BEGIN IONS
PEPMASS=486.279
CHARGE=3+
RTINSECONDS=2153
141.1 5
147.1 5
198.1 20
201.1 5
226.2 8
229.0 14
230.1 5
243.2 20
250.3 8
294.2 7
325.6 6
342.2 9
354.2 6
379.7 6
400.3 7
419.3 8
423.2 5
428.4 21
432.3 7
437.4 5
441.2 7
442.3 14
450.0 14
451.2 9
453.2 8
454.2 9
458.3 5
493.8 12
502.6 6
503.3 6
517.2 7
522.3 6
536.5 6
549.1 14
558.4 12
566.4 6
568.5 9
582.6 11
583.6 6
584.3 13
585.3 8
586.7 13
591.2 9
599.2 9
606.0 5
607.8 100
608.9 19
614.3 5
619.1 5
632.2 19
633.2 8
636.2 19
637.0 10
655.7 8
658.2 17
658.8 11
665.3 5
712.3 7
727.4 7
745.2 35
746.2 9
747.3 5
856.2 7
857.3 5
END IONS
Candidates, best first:
1) [Carbamidomethyl]-GKVEIQLDKIEK [low, 55%]
2) GK[Carbamidomethyl]VEIQLDKIEK [very low, 15%]
Interpreted peaks, assuming the first: 147.1 -> y1 | 517.2 -> y4 | 632.2 -> y5 | 745.2 -> y6 | 437.4 -> y7++ | 493.8 -> y8++ | 558.4 -> y9++ | 607.8 -> y10++ | 243.2 -> b2 | 342.2 -> b3 | 584.3 -> b5 | 712.3 -> b6 | 591.2 -> b10++ | 614.3 -> y5-H2O | 428.4 -> y7-H2O++ | 226.2 -> b2-NH3 | 453.2 -> b4-H2O | 454.2 -> b4-NH3 | 566.4 -> b5-H2O | 633.2 -> y5 isotope | 746.2 -> y6 isotope

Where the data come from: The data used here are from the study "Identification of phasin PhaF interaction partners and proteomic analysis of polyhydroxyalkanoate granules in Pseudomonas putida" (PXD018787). Sample organism: Pseudomonas putida KT2440. Recorded for this sample: strain: KT2440; material: soluble cell lysate, Ni-Sepharose eluate; treatment: His6-PhaF bait pull-down; medium: M63 nitrogen-limited minimal medium with 15 mM sodium octanoate; time: 24 hours; extract: Ni-Sepharose affinity elution. Enzymatic digestion was performed using trypsin. Recorded with CID fragmentation (instrument: LTQ Orbitrap Velos). Fragment masses are of low resolution, good to about 0.5 m/z.